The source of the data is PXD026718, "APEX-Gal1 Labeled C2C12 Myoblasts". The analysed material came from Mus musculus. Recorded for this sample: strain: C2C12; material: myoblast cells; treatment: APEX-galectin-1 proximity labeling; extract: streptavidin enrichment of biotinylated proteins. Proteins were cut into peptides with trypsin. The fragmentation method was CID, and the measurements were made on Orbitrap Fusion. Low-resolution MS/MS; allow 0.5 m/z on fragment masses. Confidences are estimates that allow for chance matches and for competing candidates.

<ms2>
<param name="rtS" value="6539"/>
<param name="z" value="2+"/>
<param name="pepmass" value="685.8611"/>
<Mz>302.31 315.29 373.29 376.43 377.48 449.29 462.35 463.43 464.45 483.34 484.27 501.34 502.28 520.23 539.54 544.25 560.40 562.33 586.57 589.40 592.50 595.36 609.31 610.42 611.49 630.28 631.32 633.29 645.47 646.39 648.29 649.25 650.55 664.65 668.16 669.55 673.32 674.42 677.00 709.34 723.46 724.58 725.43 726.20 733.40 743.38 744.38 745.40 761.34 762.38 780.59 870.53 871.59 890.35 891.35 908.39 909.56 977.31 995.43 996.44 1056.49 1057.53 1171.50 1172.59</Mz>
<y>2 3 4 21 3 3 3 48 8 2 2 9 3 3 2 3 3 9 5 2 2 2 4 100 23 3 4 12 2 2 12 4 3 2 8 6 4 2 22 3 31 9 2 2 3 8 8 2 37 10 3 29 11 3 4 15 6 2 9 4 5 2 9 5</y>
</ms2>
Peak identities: 376.43 is y1 | 463.43 is y2 | 610.42 is y3 | 723.46 is y4 | 870.53 is y5 | 1171.50 is y8 | 650.55 is y9^2 | 501.34 is b5 | 648.29 is b6 | 761.34 is b7 | 908.39 is b8 | 995.43 is b9 | 630.28 is b6-18 | 631.32 is b6-17 | 743.38 is b7-18 | 744.38 is b7-17 | 890.35 is b8-18 | 891.35 is b8-17 | 733.40 is a7 | 677.00 is parent-18^2 | 377.48 is y1 13C | 464.45 is y2 13C | 502.28 is b5 13C | 611.49 is y3 13C | 649.25 is b6 13C | 724.58 is y4 13C | 745.40 is b7-17 13C | 762.38 is b7 13C | 871.59 is y5 13C | 909.56 is b8 13C | 996.44 is b9 13C | 1172.59 is y8 13C
Top candidate: AQDGEFIFSK[TMT6plex]
Conf.: 0.99
Close rivals: none
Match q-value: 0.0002 | Organism: Mus musculus